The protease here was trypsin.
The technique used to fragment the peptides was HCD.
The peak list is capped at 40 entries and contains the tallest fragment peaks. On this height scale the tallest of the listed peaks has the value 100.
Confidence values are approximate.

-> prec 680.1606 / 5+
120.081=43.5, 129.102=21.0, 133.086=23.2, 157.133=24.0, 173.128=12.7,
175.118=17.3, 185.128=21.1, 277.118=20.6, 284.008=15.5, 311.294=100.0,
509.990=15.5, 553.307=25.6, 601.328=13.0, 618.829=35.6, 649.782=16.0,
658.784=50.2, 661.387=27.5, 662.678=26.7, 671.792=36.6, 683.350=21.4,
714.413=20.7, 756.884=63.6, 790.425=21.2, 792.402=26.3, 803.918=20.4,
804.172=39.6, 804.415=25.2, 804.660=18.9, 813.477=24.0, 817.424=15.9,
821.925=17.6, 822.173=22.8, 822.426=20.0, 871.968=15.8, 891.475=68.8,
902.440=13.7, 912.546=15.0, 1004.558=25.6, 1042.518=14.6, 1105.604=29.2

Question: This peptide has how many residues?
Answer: It contains 32 residues.

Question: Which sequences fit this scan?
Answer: IASNSKIVVAMAKESVNAAFEMTLTEGSKLEK (very strong)

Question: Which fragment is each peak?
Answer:
ion	m/z
y6	661.39
y7	790.43
y8	891.48
y9	1004.56
y10	1105.60
y10^2+	553.31
y11^2+	618.83
y12^2+	683.35
y13^2+	756.88
y14^2+	792.40
y19^2+	1042.52
b2	185.13
b6	601.33
b7	714.41
b8	813.48
b9	912.55
b17^2+	871.97
y1-H2O	129.10
a2	157.13
internal-FE	277.12
Imm-F	120.08

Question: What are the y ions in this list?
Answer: y6, y7, y8, y9, y10, y11, y12, y13, y14 and y19.

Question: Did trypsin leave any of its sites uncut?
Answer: Missed after K6, K13 and K29; count 3.

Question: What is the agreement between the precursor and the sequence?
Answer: Theoretical m/z 680.1609; mass error -0.4 ppm.

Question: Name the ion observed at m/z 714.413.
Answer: The ion at m/z 714.413 is b7, corresponding to the first 7 residues (IASNSKI), charge 1+.